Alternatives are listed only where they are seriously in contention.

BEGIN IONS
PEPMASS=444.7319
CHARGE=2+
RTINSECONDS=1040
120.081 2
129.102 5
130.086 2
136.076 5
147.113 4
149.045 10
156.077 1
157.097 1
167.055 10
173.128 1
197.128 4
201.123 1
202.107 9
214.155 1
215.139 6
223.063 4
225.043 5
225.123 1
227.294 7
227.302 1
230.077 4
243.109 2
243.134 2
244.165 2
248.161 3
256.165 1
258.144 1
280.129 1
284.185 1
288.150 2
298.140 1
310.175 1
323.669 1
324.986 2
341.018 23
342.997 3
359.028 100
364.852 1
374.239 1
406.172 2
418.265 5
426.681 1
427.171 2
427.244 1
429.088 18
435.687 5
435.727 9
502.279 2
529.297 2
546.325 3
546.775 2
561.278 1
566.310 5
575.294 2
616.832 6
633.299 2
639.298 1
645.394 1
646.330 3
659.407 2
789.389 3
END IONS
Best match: VGVVQYSH - 75%
Assigned peaks: 129.102 is a2, 136.076 is imm(Y), 156.077 is y1, 157.097 is b2, 243.109 is y2, 256.165 is b3, 406.172 is y3, 435.727 is parent-18^2, 633.299 is y5, 789.389 is y7

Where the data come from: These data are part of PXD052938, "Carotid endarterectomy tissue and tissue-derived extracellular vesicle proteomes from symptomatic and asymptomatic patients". The sample was obtained from Homo sapiens. Digestion of the proteins employed trypsin. Recorded with HCD fragmentation (instrument: Orbitrap Exploris 480).